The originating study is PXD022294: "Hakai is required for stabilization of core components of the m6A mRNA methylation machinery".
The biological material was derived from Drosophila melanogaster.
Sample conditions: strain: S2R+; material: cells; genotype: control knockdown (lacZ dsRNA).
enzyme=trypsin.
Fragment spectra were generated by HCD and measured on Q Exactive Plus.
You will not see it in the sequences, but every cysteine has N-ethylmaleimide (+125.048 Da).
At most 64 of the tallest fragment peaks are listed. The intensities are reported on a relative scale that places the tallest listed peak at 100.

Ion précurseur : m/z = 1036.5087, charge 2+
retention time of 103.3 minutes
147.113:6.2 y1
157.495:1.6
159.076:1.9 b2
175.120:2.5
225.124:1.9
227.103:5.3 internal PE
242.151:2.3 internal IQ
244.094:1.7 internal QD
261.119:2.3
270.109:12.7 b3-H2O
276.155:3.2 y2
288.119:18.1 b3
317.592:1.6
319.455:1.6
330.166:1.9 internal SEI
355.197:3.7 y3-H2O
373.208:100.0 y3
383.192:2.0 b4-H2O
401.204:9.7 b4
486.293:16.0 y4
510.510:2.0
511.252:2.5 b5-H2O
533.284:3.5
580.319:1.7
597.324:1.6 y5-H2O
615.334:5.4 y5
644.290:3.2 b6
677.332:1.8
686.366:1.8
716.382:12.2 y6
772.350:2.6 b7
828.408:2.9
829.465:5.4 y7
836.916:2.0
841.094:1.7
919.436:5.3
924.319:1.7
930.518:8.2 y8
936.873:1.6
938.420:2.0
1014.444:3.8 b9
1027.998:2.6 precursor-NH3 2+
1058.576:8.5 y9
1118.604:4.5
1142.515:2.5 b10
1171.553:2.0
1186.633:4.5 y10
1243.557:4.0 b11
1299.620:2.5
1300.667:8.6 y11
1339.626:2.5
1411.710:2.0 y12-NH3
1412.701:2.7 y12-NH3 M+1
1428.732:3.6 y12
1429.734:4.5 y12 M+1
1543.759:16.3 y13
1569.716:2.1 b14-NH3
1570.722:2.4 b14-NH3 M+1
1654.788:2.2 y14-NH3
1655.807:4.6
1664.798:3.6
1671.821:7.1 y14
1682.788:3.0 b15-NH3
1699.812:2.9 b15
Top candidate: ASEIQDQNQQTLTEIPEK [99%]
Molecular formula: C86H142N24O35
Mass error: -2.0 ppm
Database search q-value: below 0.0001
Protein match: GH15225p (Ulp1, Q9VWK5)
Location: 321-338